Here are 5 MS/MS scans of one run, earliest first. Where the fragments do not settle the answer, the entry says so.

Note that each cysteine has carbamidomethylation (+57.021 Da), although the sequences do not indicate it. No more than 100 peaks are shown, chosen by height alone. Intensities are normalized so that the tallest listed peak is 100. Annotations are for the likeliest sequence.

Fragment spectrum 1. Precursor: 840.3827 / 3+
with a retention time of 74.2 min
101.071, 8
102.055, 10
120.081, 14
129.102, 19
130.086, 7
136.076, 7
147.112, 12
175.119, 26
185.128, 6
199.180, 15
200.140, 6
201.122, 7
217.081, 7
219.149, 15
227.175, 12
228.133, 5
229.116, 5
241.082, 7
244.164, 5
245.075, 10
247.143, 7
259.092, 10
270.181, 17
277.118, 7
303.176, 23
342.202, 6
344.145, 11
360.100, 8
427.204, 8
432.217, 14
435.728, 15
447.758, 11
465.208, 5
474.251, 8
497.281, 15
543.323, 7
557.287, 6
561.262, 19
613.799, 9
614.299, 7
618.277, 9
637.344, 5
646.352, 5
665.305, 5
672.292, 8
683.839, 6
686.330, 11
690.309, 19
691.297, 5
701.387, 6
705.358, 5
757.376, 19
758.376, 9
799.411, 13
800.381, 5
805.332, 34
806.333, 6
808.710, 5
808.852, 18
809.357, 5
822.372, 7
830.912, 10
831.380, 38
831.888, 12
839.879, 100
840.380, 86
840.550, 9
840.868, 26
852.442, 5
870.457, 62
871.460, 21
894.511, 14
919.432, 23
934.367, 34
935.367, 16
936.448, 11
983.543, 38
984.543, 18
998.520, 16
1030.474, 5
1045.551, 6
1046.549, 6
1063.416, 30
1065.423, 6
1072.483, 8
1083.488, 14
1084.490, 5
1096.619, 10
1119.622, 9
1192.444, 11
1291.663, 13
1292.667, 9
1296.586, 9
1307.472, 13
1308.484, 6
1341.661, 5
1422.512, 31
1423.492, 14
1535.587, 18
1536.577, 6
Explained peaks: y1 +R (175.119) | y2 +Q (303.176) | y3 +E (432.217) | y4 +E (561.262) | y5 +E (690.309) | y6 +D (805.332) | y7 +E (934.367) | y8 +E (1063.416) | y9 +E (1192.444) | y10 +D (1307.472) | y11 +D (1422.512) | y12 +L (1535.587) | b2 +LA (185.128) | b5 +KED (557.287) | b7 +AE (757.376) | b8 +L (870.457) | b8++ (435.728) | b9 +I (983.543) | b10 +L (1096.619) | y5-H2O (672.292) | b8-H2O (852.442) | int ILD (342.202) | int LDD (344.145) | int DDE (360.100) | Q immonium (101.071) | E immonium (102.055) | b7 isotope (758.376) | y6 isotope (806.333) | b8 isotope (871.460) | y7 isotope (935.367) | b9 isotope (984.543) | y10 isotope (1308.484) | y12 isotope (1536.577)
What it could be:
  LAKEDAELILDDEEEDEEEQR at M+1	0.99
PTMs: none
Monoisotopic mass: 2517.1242 Da
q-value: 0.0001
Precursor neutral mass: 2518.126 Da (M+1 peak)

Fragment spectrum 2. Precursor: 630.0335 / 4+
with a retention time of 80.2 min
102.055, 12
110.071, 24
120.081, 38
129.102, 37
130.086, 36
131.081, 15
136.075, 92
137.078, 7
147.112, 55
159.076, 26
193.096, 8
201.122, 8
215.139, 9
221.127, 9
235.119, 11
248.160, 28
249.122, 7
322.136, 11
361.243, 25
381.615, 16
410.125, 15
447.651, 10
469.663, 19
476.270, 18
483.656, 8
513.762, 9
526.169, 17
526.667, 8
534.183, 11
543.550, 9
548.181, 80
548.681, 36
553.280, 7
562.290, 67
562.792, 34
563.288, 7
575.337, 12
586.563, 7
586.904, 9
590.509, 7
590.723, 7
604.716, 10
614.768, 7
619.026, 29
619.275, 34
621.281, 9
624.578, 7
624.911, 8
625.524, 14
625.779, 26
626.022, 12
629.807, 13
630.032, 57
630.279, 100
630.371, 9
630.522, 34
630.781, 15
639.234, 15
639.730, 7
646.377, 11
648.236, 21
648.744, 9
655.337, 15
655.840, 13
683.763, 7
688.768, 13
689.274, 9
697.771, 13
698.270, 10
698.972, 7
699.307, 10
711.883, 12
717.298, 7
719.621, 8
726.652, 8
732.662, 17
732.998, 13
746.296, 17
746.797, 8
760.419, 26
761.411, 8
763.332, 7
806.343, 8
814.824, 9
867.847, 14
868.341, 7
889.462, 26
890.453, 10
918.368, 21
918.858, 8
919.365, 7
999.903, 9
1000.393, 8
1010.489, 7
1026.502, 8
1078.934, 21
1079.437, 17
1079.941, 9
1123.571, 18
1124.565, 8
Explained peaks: y1 +K (147.112) | y2 +T (248.160) | y3 +L (361.243) | y4 +D (476.270) | y5 +V (575.337) | y6 +A (646.377) | y7 +N (760.419) | y8 +E (889.462) | y9++ +H (513.762) | y10 +P (1123.571) | y10++ (562.290) | y12++ +SV (655.337) | y13++ +I (711.883) | y19+++ (698.972) | y20+++ +T (732.662) | b2 +TG (159.076) | b3 +Y (322.136) | b15++ (814.824) | b20++ (1078.934) | y1-H2O (129.102) | y1-NH3 (130.086) | y10-H2O++ (553.280) | a2 (131.081) | prec-H2O++++ (625.524) | prec-NH3++++ (625.779) | prec++++ (630.032) | int IS (201.122) | int LT (215.139) | int PH (235.119) | E immonium (102.055) | H immonium (110.071) | F immonium (120.081) | Y immonium (136.075) | Y immonium isotope (137.078) | y10++ isotope (562.792) | prec++++ isotope (630.279) | y12++ isotope (655.840) | y19+++ isotope (699.307) | y20+++ isotope (732.998) | b20++ isotope (1079.437) | b20++ 2nd isotope (1079.941) | y10 isotope (1124.565)
What it could be:
  TGYTGEDGFEISVPHENAVDLTK plus a calcium ion in place of two protons (+37.947 Da), site not determined	0.90
Precursor neutral mass: 2516.105 Da

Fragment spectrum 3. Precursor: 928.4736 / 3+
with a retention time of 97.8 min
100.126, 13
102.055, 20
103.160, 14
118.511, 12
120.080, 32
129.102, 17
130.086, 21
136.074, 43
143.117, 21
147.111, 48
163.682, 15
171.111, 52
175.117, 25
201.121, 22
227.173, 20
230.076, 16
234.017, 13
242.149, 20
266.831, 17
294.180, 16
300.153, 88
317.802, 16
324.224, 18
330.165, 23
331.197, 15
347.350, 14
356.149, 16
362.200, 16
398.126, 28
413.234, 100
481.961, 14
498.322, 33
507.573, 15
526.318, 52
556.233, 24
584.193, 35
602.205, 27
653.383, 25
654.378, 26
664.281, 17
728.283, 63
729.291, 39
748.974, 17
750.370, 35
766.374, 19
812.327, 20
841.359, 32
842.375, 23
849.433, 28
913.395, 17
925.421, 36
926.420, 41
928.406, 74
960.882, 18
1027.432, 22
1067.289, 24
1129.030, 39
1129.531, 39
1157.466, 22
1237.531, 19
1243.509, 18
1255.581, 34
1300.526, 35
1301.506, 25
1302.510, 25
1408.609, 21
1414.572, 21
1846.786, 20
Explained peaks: y1 +K (147.111) | y3 +TN (362.200) | y7 (750.370) | y8 +V (849.433) | y21++ (1129.030) | b2 +GL (171.111) | b3 +E (300.153) | b4 +L (413.234) | b5 +I (526.318) | y1-H2O (129.102) | y1-NH3 (130.086) | a2 (143.117) | a5 (498.322) | int LIP (324.224) | E immonium (102.055) | F immonium (120.080) | y21++ isotope (1129.531)
What it could be:
  GLELIPSENFTSLSVM[Oxidation]QAVGSIMTNK at M+1	0.90
PTMs: oxidation on M16
Monoisotopic mass: 2781.3929 Da
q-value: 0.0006
Precursor neutral mass: 2782.399 Da (M+1 peak)

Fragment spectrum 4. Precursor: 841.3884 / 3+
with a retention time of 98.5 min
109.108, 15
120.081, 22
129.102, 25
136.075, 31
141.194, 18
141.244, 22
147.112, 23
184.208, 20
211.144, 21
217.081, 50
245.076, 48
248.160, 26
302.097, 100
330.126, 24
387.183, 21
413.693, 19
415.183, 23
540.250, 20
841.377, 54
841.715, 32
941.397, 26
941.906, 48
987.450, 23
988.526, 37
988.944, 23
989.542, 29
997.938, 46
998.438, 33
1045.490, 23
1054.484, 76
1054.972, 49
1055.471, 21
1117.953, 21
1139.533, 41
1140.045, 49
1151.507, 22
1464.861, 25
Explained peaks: y1 +K (147.112) | y2 +T (248.160) | y15++ (941.397) | y16++ +L (997.938) | y17++ +L (1054.484) | y19++ +GL (1139.533) | b2 +DE (245.076) | b3 +G (302.097) | b4 +L (415.183) | y1-H2O (129.102) | y16-H2O++ (988.944) | y17-H2O++ (1045.490) | a2 (217.081) | a4 (387.183) | prec+++ (841.377) | Y immonium (136.075) | prec+++ isotope (841.715) | y15++ isotope (941.906) | y16++ isotope (998.438)
What it could be:
  DEGLLLLADEVYQENIYEETK + a calcium ion in place of two protons (+37.947 Da) (site open)	0.40
  none of these	0.60
Precursor neutral mass: 2521.143 Da

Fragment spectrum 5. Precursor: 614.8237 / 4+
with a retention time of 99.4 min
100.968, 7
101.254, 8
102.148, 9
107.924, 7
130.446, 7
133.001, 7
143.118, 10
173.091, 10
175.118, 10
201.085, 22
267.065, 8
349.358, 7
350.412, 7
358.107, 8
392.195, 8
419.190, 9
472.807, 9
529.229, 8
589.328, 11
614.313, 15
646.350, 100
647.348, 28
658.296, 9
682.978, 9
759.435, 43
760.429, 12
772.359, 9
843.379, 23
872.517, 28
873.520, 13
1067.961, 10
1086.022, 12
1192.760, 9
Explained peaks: y1 +R (175.118) | y5 (589.328) | y6 +G (646.350) | y7 +L (759.435) | y8 +L (872.517) | b2 +AE (201.085) | b7 (658.296) | b9 +NA (843.379) | a2 (173.091) | y6 isotope (647.348) | y8 isotope (873.520)
What it could be:
  AEATDVANAVLDGADGILLGAETLR at M+1	0.90
PTMs: none
Monoisotopic mass: 2454.2602 Da
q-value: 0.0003
Precursor neutral mass: 2455.266 Da (M+1 peak)

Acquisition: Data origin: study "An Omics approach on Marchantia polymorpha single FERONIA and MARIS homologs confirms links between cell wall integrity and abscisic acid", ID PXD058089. Sample source (organism): Marchantia polymorpha. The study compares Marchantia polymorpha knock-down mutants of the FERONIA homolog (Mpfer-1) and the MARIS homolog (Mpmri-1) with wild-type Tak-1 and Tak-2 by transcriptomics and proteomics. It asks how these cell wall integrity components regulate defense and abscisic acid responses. Experimental condition: run type: fraction series; material: thallus with rhizoids; pooled conditions: Tak-1, Tak-2, Mpfer-1, Mpmri-1; extract: strong cation exchange fractionation; fraction: SCX fraction 6. enzyme=trypsin. Note that the data were acquired on Q Exactive Plus with HCD fragmentation.